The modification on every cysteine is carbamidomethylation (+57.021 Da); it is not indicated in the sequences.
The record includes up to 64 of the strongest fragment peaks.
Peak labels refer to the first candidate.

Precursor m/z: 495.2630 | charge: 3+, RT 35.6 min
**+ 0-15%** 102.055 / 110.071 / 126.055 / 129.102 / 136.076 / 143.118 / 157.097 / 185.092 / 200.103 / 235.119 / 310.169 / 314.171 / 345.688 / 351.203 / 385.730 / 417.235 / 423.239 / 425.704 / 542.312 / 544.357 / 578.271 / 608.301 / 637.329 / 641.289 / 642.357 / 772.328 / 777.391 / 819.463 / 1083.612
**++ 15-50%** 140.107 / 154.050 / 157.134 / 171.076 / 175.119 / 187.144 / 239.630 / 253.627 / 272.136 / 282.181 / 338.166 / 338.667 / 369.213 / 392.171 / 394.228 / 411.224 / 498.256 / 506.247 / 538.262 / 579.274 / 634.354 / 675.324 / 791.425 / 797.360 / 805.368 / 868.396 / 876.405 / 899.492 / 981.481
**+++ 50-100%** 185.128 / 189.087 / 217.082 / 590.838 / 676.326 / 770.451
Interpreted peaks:
* 544.36 = y4
* 770.45 = y6 +PE
* 385.73 = y6 2+
* 899.49 = y7 +E
* 1083.61 = y8 +K[+56.0262]
* 542.31 = y8 2+
* 590.84 = y9 2+ +P
* 394.23 = y9 3+
* 634.35 = y10 2+ +S
* 423.24 = y10 3+
* 217.08 = b2 +SE
* 129.10 = y1-H2O
* 189.09 = a2
* 351.20 = internal SPK[+56.0262]-H2O
* 369.21 = internal SPK[+56.0262]
* 411.22 = internal PK[+56.0262]E
* 498.26 = internal ESPK[+56.0262]
* 102.06 = E immonium
Candidate peptides:
1. SESPK[+56.0262]EPEQLRK | probable
Elemental formula: C63H106N18O23
Calculated mass: 1482.7678 Da
Error: -0.4 ppm
Order not fixed by the main ion series: S1-E2, P7-E8, Q9-K12

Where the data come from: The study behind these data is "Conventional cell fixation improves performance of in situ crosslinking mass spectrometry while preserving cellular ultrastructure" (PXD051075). The study's record names Escherichia coli and Homo sapiens. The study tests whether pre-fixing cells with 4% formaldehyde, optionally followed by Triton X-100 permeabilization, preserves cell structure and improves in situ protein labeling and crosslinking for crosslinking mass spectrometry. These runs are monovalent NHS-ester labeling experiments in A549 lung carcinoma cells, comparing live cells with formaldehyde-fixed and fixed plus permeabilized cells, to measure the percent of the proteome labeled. Experimental condition: strain: A549; material: cells; treatment: 4% formaldehyde fixation; dose: 1 mM labeling reagent; time: 30 min labeling; medium: Ham's F-12K with 10% FBS. Proteins were cut into peptides with trypsin. Acquisition details: instrument Orbitrap Eclipse, fragmentation HCD.